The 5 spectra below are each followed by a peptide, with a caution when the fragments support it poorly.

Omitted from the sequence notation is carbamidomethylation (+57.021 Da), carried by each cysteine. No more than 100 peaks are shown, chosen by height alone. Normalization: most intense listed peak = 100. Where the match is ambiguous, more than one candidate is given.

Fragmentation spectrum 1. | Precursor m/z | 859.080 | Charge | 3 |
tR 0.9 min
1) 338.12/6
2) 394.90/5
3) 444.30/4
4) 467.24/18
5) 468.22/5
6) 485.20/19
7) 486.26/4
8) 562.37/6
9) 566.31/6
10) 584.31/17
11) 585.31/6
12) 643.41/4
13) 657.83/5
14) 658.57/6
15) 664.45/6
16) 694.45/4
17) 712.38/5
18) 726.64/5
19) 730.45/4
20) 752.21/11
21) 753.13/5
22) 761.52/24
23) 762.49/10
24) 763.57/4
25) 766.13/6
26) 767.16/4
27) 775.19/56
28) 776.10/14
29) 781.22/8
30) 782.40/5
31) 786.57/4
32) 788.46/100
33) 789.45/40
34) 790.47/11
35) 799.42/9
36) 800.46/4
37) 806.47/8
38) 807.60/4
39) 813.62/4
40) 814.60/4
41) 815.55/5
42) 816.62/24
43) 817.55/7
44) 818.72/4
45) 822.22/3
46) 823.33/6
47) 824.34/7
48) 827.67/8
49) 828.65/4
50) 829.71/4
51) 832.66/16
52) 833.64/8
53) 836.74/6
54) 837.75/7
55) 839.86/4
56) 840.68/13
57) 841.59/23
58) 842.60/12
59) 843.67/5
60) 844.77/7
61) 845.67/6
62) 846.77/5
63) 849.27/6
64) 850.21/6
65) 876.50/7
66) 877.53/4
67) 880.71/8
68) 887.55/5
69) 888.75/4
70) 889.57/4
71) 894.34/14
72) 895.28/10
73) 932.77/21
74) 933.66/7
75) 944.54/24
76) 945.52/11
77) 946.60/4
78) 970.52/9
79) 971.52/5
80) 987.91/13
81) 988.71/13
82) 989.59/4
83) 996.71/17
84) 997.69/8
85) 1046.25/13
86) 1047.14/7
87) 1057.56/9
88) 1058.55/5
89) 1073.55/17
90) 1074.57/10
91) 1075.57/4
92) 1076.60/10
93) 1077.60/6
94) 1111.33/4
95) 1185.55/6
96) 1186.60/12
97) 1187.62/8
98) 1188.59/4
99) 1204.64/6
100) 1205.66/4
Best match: N[-17.0265]NGSEVQSLDPHKIEGVPESNVSR
Estimated confidence: 0.35
Other candidates: NN[-17.0265]GSEVQSLDPHKIEGVPESNVSR (prob. 0.35)
Identified fragments (first sequence): 788.46 [y7], 775.19 [y14++], 789.45 [y7 13C], 816.62 [b15++], 944.54 [y9], 932.77 [y17++], 485.20 [b5], 467.24 [b5-H2O], 584.31 [b6], 1073.55 [y10], 996.71 [y18++], 832.66 [y15++], 894.34 [b17++ or b9-H2O], 1046.25 [y19++], 1186.60 [y11], 945.52 [y9 13C], 752.21 [b14++], 1074.57 [y10 13C], 799.42 [b8], 1187.62 [y11 13C], 338.12 [b4-H2O], 585.31 [b6 13C], 562.37 [y5], 566.31 [b6-H2O], 712.38 [b7], 887.55 [y8], 486.26 [b5 13C], 800.46 [b8 13C]

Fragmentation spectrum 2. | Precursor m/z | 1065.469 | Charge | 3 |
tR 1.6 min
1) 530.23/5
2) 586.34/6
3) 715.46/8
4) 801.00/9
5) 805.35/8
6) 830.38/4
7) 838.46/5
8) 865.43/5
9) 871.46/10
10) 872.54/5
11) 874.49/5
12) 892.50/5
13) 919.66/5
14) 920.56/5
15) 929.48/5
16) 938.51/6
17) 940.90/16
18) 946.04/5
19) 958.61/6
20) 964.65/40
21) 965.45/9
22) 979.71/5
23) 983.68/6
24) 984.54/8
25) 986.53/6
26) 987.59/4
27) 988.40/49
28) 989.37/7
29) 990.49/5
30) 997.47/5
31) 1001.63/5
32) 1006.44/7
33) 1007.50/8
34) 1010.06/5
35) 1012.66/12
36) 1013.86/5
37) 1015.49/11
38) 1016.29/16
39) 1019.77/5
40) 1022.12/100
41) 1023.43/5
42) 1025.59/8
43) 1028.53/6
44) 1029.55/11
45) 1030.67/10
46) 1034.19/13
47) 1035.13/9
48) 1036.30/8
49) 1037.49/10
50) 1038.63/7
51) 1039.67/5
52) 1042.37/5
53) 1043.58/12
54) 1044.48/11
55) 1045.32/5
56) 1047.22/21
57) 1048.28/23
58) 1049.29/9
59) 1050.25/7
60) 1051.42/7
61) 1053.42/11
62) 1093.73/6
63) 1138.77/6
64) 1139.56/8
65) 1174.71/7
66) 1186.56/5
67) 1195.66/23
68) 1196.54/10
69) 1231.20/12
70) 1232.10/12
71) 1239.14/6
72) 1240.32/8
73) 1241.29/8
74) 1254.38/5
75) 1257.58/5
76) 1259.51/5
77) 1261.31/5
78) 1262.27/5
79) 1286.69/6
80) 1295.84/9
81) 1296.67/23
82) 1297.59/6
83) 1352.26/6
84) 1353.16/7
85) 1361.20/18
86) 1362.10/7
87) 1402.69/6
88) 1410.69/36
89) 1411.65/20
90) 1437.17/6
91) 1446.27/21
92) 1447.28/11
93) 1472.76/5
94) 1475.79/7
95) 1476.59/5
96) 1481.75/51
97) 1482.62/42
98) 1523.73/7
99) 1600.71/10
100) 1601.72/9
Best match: LIDMLEDCDDVQEVYHN[+0.9840]GEISDEVAATL
Estimated confidence: 0.90
Formula: C134H208N32O54S2
Calculated mass: 3193.3955 Da
Share of listed intensity explained: 26%
Residues the ladder does not order: L1-L5, C8-V11, E13-I20, T27-L28
Identified fragments: 1481.75 [b26++], 988.40 [b16++ or y18++], 1410.69 [b24++], 1296.67 [b22++], 1195.66 [b20++], 1446.27 [b25++], 1361.20 [b23++], 1029.55 [y10-H2O], 801.00 [y15-H2O++], 715.46 [b6], 805.35 [y8], 1239.14 [b21++], 586.34 [b5], 938.51 [y17++], 874.49 [y16++], 830.38 [b7]

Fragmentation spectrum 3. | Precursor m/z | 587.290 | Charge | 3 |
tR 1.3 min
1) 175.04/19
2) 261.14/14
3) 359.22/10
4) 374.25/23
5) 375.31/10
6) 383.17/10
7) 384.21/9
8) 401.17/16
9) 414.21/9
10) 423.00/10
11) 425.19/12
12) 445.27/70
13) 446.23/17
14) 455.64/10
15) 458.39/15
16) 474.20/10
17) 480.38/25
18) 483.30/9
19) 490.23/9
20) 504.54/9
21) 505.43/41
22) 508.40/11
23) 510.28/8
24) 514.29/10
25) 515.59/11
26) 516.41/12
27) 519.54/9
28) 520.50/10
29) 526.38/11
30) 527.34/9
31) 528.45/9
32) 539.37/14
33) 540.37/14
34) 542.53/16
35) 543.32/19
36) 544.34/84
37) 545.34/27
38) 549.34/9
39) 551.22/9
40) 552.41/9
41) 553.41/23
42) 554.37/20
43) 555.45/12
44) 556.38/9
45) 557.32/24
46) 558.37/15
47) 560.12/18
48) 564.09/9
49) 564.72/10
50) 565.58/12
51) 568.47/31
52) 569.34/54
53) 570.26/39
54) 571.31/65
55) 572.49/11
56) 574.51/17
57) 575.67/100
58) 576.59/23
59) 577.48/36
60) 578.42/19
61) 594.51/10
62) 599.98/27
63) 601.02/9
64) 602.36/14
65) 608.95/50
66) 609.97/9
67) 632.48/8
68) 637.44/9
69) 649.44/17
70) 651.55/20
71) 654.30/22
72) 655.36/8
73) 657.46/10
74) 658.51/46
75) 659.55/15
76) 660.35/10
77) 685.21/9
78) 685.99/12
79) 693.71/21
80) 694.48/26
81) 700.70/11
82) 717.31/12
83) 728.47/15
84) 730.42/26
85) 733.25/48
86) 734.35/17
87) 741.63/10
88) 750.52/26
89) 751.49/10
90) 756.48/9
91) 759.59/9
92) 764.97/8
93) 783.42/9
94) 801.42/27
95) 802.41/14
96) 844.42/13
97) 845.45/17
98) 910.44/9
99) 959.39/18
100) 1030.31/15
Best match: QLAEDPFNN[+0.9840]WVALNK
Estimated confidence: 0.65
Other candidates: QLAEDPFN[+0.9840]NWVALNK (prob. 0.35)
Identified fragments (first sequence): 544.34 [y5], 445.27 [y4], 608.95 [b10++], 658.51 [b11++], 545.34 [y5 13C], 801.42 [b7], 730.42 [y6], 750.52 [b13++], 480.38 [y8++], 557.32 [b5], 374.25 [y3], 654.30 [b6], 845.45 [y7], 446.23 [y4 13C], 401.17 [b7++], 458.39 [b8++], 261.14 [y2], 802.41 [b7 13C], 602.36 [y10++], 425.19 [b4-NH3], 526.38 [y5-H2O], 655.36 [b6 13C]

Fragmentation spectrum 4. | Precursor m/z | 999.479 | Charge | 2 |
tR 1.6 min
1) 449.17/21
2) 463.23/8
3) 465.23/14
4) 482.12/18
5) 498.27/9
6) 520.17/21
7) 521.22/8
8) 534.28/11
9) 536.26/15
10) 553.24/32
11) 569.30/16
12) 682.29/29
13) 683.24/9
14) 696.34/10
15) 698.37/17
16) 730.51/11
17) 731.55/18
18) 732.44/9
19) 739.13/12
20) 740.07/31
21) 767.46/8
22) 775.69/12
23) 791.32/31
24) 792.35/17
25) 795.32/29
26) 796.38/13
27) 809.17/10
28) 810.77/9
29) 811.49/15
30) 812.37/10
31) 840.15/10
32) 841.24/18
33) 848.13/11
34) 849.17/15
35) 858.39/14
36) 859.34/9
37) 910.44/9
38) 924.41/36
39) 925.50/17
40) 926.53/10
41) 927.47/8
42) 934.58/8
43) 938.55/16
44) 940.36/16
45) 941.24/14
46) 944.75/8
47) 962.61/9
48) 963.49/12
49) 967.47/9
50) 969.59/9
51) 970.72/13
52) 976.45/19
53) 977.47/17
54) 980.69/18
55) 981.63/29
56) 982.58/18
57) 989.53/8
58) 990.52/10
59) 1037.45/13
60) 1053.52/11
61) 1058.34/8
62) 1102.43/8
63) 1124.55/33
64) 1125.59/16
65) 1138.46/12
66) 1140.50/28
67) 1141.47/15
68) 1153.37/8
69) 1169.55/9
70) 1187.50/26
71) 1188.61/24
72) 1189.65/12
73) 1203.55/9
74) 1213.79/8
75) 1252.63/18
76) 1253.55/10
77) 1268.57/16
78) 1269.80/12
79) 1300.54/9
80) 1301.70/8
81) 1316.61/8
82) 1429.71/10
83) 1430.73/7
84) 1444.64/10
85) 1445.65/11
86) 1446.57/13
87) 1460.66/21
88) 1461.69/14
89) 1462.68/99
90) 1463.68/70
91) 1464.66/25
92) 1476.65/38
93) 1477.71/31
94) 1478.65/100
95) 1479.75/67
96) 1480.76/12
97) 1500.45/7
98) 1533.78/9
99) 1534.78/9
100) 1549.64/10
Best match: no confident match

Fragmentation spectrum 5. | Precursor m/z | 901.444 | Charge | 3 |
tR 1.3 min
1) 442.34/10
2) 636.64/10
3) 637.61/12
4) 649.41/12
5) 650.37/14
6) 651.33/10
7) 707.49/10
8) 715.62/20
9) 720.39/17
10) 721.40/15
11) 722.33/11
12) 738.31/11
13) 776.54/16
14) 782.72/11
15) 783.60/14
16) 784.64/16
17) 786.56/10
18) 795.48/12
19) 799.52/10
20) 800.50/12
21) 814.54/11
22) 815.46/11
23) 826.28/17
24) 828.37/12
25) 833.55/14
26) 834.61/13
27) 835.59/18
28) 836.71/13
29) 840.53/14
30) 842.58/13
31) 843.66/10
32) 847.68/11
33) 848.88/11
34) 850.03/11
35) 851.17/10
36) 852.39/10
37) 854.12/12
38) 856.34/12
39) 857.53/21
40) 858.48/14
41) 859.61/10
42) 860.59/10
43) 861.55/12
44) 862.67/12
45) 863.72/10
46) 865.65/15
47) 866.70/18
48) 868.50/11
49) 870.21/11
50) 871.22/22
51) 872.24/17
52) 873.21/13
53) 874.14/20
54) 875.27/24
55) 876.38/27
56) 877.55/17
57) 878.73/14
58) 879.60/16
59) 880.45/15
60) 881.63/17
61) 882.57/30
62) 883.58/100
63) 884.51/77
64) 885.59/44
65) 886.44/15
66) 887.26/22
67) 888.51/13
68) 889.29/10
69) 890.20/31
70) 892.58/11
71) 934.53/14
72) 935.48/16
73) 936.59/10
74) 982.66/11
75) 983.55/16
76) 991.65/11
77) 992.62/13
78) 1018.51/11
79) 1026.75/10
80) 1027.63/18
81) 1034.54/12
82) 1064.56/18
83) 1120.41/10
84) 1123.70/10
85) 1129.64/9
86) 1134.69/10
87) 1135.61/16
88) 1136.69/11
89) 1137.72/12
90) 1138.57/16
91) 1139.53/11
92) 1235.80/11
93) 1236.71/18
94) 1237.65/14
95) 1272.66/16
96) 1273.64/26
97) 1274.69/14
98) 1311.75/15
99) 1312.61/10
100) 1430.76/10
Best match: FHANEAGIVAQ[+0.9840]AGYPAAVTIATNMAGR
Estimated confidence: 0.40
Other candidates: FHANEAGIVAQAGYPAAVTIATN[+0.9840]MAGR (prob. 0.25); FHAN[+0.9840]EAGIVAQAGYPAAVTIATNMAGR (prob. 0.05)
Identified fragments (first sequence): 882.57 [y18++], 835.59 [b17++], 1027.63 [b21++], 720.39 [y7], 935.48 [b19++], 1272.66 [y13], 934.53 [y9], 840.53 [b8], 833.55 [y8], 649.41 [y6], 782.72 [y16++], 1430.76 [b14]

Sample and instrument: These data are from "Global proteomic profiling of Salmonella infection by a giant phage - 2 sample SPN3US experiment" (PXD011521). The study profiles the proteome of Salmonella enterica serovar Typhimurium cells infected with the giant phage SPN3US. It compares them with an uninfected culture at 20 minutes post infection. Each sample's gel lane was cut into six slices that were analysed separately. The peptides come from proteins digested with trypsin. The instrument was LTQ Orbitrap Velos. Fragment tolerance: 0.5 m/z.